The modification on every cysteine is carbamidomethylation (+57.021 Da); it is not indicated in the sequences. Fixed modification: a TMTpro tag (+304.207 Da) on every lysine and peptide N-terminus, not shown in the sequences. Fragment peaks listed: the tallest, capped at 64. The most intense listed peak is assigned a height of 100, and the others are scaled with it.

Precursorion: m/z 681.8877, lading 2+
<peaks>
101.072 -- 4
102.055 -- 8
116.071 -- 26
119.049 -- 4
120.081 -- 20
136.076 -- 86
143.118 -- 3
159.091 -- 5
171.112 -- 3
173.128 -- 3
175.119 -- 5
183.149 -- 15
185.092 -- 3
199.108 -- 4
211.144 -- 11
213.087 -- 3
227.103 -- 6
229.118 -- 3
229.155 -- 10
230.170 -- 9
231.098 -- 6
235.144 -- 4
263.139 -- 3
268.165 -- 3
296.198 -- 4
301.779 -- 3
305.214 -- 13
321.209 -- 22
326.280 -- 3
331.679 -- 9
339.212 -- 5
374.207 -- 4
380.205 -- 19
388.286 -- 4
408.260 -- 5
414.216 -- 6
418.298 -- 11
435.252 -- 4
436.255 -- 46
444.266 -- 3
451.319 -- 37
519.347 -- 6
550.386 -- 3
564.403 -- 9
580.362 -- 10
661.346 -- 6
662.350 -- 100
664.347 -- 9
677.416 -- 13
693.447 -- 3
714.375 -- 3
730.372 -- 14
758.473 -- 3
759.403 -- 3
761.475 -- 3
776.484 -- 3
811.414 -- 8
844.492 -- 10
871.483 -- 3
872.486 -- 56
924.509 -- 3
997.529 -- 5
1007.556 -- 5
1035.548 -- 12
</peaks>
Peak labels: 116.07 (y1 +P), 229.16 (y2 +L), 436.26 (b1 +M), 662.35 (b3 +PE), 759.40 (b4 +P), 872.49 (b5 +L), 1035.55 (b6 +Y), 211.14 (y2-H2O), 408.26 (a1), 844.49 (a5), 1007.56 (a6), 199.11 (internal PE-CO), 227.10 (internal PE), 235.14 (internal YV-CO), 263.14 (internal YV), 374.21 (internal PLY), 102.06 (imm E), 136.08 (imm Y), 305.21 (intact tag)
Proposed peptide: MPEPLYVLP (0.99)
Modified residues: only the fixed ones
Elemental formula: C59[13C]7H104N10[15N]2O16S
Share of listed intensity explained: 56%

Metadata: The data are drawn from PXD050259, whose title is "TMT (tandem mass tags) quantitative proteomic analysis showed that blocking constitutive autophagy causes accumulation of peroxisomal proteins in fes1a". The origin of the sample is Arabidopsis thaliana. Recorded for this sample: material: seedlings; medium: MS solid medium. Cleaved with trypsin. Instrument and fragmentation method: Q Exactive HF, HCD.